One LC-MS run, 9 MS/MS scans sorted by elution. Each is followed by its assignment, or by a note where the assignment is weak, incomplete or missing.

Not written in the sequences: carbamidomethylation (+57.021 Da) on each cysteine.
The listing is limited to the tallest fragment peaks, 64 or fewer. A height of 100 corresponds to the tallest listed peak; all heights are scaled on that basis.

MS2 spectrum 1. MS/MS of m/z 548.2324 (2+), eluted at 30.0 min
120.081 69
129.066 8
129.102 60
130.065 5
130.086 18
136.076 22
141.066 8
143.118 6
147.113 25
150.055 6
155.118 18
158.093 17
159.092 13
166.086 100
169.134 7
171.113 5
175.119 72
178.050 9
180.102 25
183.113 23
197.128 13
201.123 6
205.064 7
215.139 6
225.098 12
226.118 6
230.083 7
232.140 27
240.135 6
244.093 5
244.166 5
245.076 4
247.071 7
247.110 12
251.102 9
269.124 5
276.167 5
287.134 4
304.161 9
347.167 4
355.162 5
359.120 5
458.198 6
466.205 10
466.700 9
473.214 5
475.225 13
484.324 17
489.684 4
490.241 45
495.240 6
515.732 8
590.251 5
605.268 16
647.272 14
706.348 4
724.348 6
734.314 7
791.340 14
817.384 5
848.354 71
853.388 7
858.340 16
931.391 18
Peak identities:
- y_1 +R, 175.119
- y_2 +E, 304.161
- y_3 +W, 490.241
- y_4 +D, 605.268
- y_5 +E, 734.314
- y_6 +G, 791.340
- y_7 +G, 848.354
- b_2 +VM[+15.9949], 247.110
- y_1-NH3, 158.093
- y_2-NH3, 287.134
- y_3-NH3, 473.214
- y_8-CH4SO, 931.391
- y_8-NH3++, 489.684
- b_2-CH4SO, 183.113
- b_3-CH4SO, 240.135
- precursor-CH4SO++, 515.732
- GGE internal, 244.093
- GGED internal, 359.120
- Imm-W, 159.092
Suggested sequence: VM[+15.9949]GGEDWER via the M+1 peak (very high, 99%)
Backbone bonds with an ion: 7 of 8 | Measured neutral mass: 1094.450 Da (M+1 peak)

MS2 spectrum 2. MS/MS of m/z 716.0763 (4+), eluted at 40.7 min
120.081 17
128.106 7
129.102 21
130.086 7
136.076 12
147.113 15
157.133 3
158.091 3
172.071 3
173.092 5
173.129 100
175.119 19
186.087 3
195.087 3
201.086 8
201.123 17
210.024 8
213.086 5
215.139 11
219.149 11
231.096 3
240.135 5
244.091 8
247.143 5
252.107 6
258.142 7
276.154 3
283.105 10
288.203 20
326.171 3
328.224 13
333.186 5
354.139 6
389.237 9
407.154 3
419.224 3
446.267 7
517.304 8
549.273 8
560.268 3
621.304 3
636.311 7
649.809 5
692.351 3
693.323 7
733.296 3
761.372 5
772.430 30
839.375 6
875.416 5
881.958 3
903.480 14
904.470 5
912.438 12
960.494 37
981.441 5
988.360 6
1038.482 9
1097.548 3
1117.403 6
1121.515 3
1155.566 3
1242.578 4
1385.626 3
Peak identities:
- y_1 +R, 175.119
- y_3 +SA, 333.186
- y_4 +L, 446.267
- y_5 +A, 517.304
- y_8 +GPT, 772.430
- y_9 +M, 903.480
- y_10 +G, 960.494
- y_11 +H, 1097.548
- y_11++, 549.273
- y_13++ +SG, 621.304
- y_14++ +G, 649.809
- y_15++ +S, 693.323
- b_2 +SI, 201.123
- y_1-NH3, 158.091
- a_2, 173.129
- GN internal, 172.071
- TA internal, 173.092
- QG internal, 186.087
- GH internal, 195.087
- HN internal, 252.107
- Imm-F, 120.081
Suggested sequence: SIQGNAQHNSM[+15.9949]GSFSGSGHGMGPTALSAR via the M+1 peak (moderate, 80%)
Measured neutral mass: 2860.276 Da (M+1 peak)

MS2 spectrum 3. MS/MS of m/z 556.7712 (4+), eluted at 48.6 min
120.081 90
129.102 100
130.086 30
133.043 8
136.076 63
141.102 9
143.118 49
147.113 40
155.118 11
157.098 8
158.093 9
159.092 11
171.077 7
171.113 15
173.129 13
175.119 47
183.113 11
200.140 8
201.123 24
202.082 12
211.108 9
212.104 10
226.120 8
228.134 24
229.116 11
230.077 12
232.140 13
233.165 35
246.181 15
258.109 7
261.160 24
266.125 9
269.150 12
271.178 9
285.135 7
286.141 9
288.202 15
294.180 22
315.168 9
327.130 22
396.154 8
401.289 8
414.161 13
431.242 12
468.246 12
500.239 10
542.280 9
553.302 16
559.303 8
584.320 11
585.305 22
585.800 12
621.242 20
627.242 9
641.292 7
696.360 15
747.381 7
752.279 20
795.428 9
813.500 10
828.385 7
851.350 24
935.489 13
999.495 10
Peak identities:
- y_1 +K, 147.113
- y_2 +F, 294.180
- y_3 +H, 431.242
- y_4 +Q, 559.303
- y_5 +H, 696.360
- y_6 +V, 795.428
- y_8 +GM[+15.9949], 999.495
- y_8++, 500.239
- y_10++ +GI, 585.305
- b_2 +IN, 228.134
- b_3 +S, 315.168
- b_6 +PND, 641.292
- y_1-H2O, 129.102
- y_1-NH3, 130.086
- y_4-NH3, 542.280
- y_8-CH4SO, 935.489
- y_8-CH4SO++, 468.246
- y_10-CH4SO++, 553.302
- y_13-H2O++, 747.381
- b_2-NH3, 211.108
- a_2, 200.140
- DLG internal, 286.141
- PND internal, 327.130
- SPND internal, 414.161
- PNDAND internal, 627.242
- Imm-F, 120.081
Suggested sequence: INSPNDANDLGIGM[+15.9949]VHQHFK via the M+1 peak (very high, 98%)
Backbone bonds with an ion: 11 of 19 | Measured neutral mass: 2223.056 Da (M+1 peak)

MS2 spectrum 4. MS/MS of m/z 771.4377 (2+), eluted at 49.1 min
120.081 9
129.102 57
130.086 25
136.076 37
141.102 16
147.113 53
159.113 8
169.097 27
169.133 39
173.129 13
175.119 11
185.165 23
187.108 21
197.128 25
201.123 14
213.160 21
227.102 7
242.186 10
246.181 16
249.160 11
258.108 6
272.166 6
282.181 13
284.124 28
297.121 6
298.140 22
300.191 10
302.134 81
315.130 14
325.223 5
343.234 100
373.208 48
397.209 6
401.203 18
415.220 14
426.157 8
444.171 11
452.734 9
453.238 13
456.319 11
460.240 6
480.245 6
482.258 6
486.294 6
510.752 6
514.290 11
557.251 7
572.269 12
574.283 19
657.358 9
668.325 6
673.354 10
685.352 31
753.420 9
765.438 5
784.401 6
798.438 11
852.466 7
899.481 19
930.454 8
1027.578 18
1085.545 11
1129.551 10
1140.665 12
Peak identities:
- y_1 +K, 147.113
- y_2 +V, 246.181
- y_3 +P, 343.234
- y_4 +I, 456.319
- y_8, 899.481
- y_9 +K, 1027.578
- y_10 +L, 1140.665
- b_2 +VS, 187.108
- b_3 +D, 302.134
- b_4 +V, 401.203
- b_5 +L, 514.290
- b_10, 1085.545
- y_1-H2O, 129.102
- y_1-NH3, 130.086
- y_3-H2O, 325.223
- b_2-H2O, 169.097
- b_3-H2O, 284.124
- b_7-H2O, 753.420
- a_2, 159.113
- a_4, 373.208
- a_5, 486.294
- PV-CO internal, 169.133
- VL-CO internal, 185.165
- PV internal, 197.128
- VL internal, 213.160
- LK internal, 242.186
- QE internal, 258.108
- EGQ-H2O internal, 297.121
- EGQ internal, 315.130
- SDVL internal, 415.220
- EGQE internal, 444.171
Suggested sequence: VSDVLKEGQEIPVK via the M+1 peak (very high, 99%)
Backbone bonds with an ion: 9 of 13 | Measured neutral mass: 1540.861 Da (M+1 peak)

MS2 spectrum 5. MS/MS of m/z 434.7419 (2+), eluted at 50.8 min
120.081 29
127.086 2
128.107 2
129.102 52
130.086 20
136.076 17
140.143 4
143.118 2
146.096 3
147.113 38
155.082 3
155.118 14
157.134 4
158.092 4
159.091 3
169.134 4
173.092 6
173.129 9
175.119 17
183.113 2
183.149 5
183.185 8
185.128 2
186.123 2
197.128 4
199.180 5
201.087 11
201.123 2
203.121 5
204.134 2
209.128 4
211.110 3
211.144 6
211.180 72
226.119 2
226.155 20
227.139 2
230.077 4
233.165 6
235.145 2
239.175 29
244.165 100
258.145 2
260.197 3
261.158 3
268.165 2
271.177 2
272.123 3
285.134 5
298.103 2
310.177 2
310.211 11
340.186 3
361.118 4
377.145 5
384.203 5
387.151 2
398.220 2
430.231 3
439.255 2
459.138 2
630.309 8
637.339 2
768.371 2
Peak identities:
- y_1 +K, 147.113
- y_2 +P, 244.165
- y_4 +AD, 430.231
- y_6 +AE, 630.309
- b_2 +[+26.0157]-VL, 239.175
- b_3 +A, 310.211
- b_4 +E, 439.255
- y_1-H2O, 129.102
- y_1-NH3, 130.086
- y_2-H2O, 226.155
- y_2-NH3, 227.139
- a_2, 211.180
- LA-CO internal, 157.134
- AE-CO internal, 173.092
- LA internal, 185.128
- AE internal, 201.087
- AEA internal, 272.123
- AEAD internal, 387.151
Suggested sequence: [+26.0157]-VLAEADPK (high, 90%)
Error: -1.1 ppm | Backbone bonds with an ion: 5 of 7 | Measured neutral mass: 867.469 Da

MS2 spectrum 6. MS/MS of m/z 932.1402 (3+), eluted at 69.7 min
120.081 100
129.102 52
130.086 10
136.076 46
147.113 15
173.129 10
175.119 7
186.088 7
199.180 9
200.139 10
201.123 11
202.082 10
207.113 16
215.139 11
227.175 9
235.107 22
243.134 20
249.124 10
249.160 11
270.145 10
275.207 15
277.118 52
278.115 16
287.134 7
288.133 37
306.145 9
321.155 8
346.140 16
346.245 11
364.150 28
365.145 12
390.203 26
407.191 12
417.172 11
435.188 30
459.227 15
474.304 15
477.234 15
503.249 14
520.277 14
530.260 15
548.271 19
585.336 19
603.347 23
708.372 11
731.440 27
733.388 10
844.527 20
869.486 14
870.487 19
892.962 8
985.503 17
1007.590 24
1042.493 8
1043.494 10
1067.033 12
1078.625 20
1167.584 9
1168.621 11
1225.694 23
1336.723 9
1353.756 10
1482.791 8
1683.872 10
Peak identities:
- y_1 +K, 147.113
- y_2 +K, 275.207
- y_3 +A, 346.245
- y_4 +Q, 474.304
- y_5 +E, 603.347
- y_6 +K, 731.440
- y_7 +L, 844.527
- y_8 +Y, 1007.590
- y_9 +A, 1078.625
- y_10 +F, 1225.694
- y_11 +Q, 1353.756
- y_12 +E, 1482.791
- y_14 +SN, 1683.872
- y_15++ +T, 892.962
- y_18++ +GGA, 985.503
- y_19++ +Y, 1067.033
- b_3 +ASF, 306.145
- b_4 +E, 435.188
- b_5 +L, 548.271
- y_1-H2O, 129.102
- y_1-NH3, 130.086
- y_5-H2O, 585.336
- y_11-NH3, 1336.723
- y_12-NH3++, 733.388
- b_3-H2O, 288.133
- b_5-H2O, 530.260
- a_4, 407.191
- a_5, 520.277
- GGA internal, 186.088
- LL-CO internal, 199.180
- AK internal, 200.139
- SN internal, 202.082
- SF-CO internal, 207.113
- EL-CO internal, 215.139
- LL internal, 227.175
- SF internal, 235.107
- EL internal, 243.134
- FE-CO internal, 249.124
- FE internal, 277.118
- YGG internal, 278.115
- GGAT internal, 287.134
- SFE-H2O internal, 346.140
- SFE internal, 364.150
- FEL internal, 390.203
- SFEL internal, 477.234
- Imm-F, 120.081
- Imm-Y, 136.076
Suggested sequence: ASFELLYGGATSNEQFAYLKEQAKK via the M+1 peak (very high, 99%)
Backbone bonds with an ion: 19 of 24 | Measured neutral mass: 2793.399 Da (M+1 peak)

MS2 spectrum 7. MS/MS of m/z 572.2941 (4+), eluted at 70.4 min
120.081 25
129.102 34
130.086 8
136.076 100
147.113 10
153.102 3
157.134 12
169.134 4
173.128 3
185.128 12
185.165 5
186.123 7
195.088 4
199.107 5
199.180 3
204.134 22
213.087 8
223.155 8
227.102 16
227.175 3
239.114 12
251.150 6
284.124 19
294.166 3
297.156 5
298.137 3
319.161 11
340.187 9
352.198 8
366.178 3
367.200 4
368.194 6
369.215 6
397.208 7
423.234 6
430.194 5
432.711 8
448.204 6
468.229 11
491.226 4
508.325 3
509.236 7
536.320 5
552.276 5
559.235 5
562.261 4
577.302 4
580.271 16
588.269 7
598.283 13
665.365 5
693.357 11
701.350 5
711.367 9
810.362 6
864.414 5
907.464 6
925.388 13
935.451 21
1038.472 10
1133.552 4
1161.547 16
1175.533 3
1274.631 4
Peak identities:
- y_1 +K, 147.113
- y_2 +G, 204.134
- y_3 +D, 319.161
- y_4 +E, 448.204
- y_7 +SFQ, 810.362
- y_8 +D, 925.388
- y_9 +I, 1038.472
- y_10 +H, 1175.533
- y_10++, 588.269
- b_6, 598.283
- b_7 +I, 711.367
- y_1-H2O, 129.102
- y_1-NH3, 130.086
- y_2-H2O, 186.123
- y_4-H2O, 430.194
- y_5-NH3, 559.235
- b_3-H2O, 297.156
- b_3-NH3, 298.137
- b_5-H2O, 509.236
- b_6-H2O, 580.271
- b_7-H2O, 693.357
- PDA internal, 284.124
- LTH internal, 352.198
- HID internal, 366.178
- PDAI internal, 397.208
- ALTH internal, 423.234
- Imm-F, 120.081
Suggested sequence: EGKPDAIIALTHIDSFQEDGK via the M+2 peak (very high, 99%)
Backbone bonds with an ion: 10 of 20 | Measured neutral mass: 2285.147 Da (M+2 peak)

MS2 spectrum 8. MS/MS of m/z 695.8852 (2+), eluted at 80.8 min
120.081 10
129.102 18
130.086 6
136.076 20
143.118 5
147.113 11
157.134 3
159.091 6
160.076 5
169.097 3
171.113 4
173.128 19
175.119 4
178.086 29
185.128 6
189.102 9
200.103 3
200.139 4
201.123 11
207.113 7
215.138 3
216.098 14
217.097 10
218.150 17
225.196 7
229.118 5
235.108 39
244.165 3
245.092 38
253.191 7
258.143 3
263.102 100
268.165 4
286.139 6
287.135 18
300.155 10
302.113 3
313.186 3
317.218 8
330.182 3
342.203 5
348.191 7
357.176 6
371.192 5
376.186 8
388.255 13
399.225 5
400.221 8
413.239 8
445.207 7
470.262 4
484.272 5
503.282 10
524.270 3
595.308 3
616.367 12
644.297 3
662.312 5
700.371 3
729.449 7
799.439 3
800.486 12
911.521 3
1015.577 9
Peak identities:
- y_1 +K, 147.113
- y_2 +A, 218.150
- y_3 +V, 317.218
- y_4 +A, 388.255
- y_5 +D, 503.282
- y_6 +L, 616.367
- y_7 +I, 729.449
- y_8 +A, 800.486
- y_10 +SQ, 1015.577
- b_2 +[+42.0106]-YG, 263.102
- b_3 +I, 376.186
- b_6 +SQA, 662.312
- y_1-H2O, 129.102
- y_1-NH3, 130.086
- y_2-H2O, 200.139
- y_2-NH3, 201.123
- y_9-NH3, 911.521
- b_2-H2O, 245.092
- b_4-H2O, 445.207
- b_6-H2O, 644.297
- a_1, 178.086
- a_2, 235.108
- a_3, 348.191
- GI-CO internal, 143.118
- AI-CO internal, 157.134
- GI internal, 171.113
- AI internal, 185.128
- QA internal, 200.103
- SQ internal, 216.098
- LD internal, 229.118
- GIS internal, 258.143
- DAV internal, 286.139
- SQA internal, 287.135
- LDA internal, 300.155
- QAI internal, 313.186
- ILD internal, 342.203
- DAVA internal, 357.176
- LDAV internal, 399.225
- ISQA internal, 400.221
- AILD internal, 413.239
- Imm-Y, 136.076
Suggested sequence: [+42.0106]-YGISQAILDAVAK (high, 85%)
Error: +3.9 ppm | Backbone bonds with an ion: 10 of 12 | Measured neutral mass: 1389.756 Da

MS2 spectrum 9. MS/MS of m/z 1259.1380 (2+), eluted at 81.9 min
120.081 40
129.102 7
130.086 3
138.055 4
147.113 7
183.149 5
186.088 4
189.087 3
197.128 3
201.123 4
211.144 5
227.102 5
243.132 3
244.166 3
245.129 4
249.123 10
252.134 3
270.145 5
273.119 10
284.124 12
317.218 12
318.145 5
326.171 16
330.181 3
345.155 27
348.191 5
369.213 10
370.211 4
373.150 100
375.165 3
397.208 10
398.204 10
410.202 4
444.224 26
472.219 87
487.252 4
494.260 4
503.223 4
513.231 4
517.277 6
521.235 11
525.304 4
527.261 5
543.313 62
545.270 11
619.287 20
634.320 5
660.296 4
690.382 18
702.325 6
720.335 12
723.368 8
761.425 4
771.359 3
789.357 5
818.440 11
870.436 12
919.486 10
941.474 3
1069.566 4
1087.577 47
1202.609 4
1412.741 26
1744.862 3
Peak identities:
- y_1 +K, 147.113
- y_3 +GI, 317.218
- y_5 +PE, 543.313
- y_6 +F, 690.382
- y_7 +A, 761.425
- y_8 +G, 818.440
- y_9 +T, 919.486
- y_11 +PA, 1087.577
- y_12 +D, 1202.609
- y_14 +PL, 1412.741
- b_4, 373.150
- b_5 +V, 472.219
- b_6 +F, 619.287
- b_7 +T, 720.335
- y_1-H2O, 129.102
- y_1-NH3, 130.086
- y_5-H2O, 525.304
- y_11-H2O, 1069.566
- y_19-NH3++, 941.474
- b_7-H2O, 702.325
- b_8-H2O, 789.357
- a_4, 345.155
- a_5, 444.224
- IP-CO internal, 183.149
- GQ internal, 186.088
- TS internal, 189.087
- IP internal, 211.144
- PE internal, 227.102
- FP internal, 245.129
- FT internal, 249.123
- PAT-H2O internal, 252.134
- PAT internal, 270.145
- SGQ internal, 273.119
- DPA internal, 284.124
- PLD internal, 326.171
- VFT-H2O internal, 330.181
- VFT internal, 348.191
- LDPA internal, 397.208
- PATGA internal, 398.204
- PLDPA internal, 494.260
- PATGAF internal, 545.270
- Imm-F, 120.081
Suggested sequence: AN[-17.0265]GFVFTSGQIPLDPATGAFPEGIK (low, 60%)
Measured neutral mass: 2516.261 Da

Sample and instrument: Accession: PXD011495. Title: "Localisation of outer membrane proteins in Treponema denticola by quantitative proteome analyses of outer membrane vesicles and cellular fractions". Species sampled: Treponema denticola ATCC 35405. Experimental condition: strain: ATCC 35405. Protease used: trypsin. Spectrometer: Q Exactive.